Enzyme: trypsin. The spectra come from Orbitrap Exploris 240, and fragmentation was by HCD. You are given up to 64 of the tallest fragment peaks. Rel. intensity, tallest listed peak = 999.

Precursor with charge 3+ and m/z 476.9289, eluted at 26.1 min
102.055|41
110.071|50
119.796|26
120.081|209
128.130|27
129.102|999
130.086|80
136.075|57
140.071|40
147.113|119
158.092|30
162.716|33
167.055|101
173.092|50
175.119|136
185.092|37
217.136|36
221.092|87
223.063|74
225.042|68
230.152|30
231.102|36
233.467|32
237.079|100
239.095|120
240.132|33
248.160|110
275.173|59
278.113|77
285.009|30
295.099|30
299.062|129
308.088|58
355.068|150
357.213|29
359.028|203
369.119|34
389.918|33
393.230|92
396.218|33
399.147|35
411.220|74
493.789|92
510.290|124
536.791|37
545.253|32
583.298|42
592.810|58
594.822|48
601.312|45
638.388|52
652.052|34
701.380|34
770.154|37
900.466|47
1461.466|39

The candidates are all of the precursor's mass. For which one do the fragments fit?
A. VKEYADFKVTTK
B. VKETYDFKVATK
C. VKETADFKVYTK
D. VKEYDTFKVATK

VKETADFKVYTK, listed as C. Matched b and y ions per candidate: 5 for A, 5 for B, 10 for C and 5 for D.

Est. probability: 99%
Peak annotations: 147.113 (y1), 248.160 (y2), 411.220 (y3), 510.290 (y4), 638.388 (y5), 393.230 (y6 2+), 900.466 (y7), 536.791 (y9 2+), 601.312 (y10 2+), 357.213 (b3), 129.102 (y1-H2O), 130.086 (y1-NH3), 230.152 (y2-H2O), 102.055 (imm(E)), 120.081 (imm(F)), 136.075 (imm(Y))